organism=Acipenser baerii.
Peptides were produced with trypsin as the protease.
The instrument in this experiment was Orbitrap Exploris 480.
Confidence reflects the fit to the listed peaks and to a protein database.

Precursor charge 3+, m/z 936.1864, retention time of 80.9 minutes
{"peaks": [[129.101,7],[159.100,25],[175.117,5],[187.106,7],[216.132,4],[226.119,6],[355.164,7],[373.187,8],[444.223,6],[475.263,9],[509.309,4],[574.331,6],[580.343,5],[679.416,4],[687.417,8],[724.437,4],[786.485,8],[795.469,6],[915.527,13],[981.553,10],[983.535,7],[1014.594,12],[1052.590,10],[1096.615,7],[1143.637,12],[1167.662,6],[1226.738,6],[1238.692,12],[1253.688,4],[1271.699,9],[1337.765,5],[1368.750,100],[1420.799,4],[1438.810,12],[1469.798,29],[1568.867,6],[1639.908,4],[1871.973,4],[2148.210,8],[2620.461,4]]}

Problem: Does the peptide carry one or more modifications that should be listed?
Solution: No, none to report.

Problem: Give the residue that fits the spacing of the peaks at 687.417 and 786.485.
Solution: Delta = 99.068; match: valine (V) (residue mass 99.068).

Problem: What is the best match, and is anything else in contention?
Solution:
1. SVWASKPGGLLAAVTPQEVEVLVGKDR | 99%

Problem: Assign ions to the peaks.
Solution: 175.12: y1 | 187.11: b2 | 226.12: internal PQ | 355.16: internal PQE | 373.19: b3 | 444.22: b4 | 475.26: y4 | 509.31: internal PGGLLA | 574.33: y5 | 687.42: y6 | 786.49: y7 | 915.53: y8 | 983.54: b10 | 1014.59: y9 | 1096.62: b11 | 1143.64: y10 | 1167.66: b12 | 1238.69: b13 | 1253.69: y11-H2O | 1271.70: y11 | 1337.77: b14 | 1368.75: y12 | 1420.80: b15-H2O | 1438.81: b15 | 1469.80: y13 | 1568.87: y14 | 1639.91: y15 | 2148.21: y21 | 2620.46: y25

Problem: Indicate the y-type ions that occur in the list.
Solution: y1, y4, y5, y6, y7, y8, y9, y10, y11, y12, y13, y14, y15, y21 and y25.

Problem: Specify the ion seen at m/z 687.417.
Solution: The peak at m/z 687.417 is the ion y6, which here means the last 6 residues (LVGKDR), charge 1+.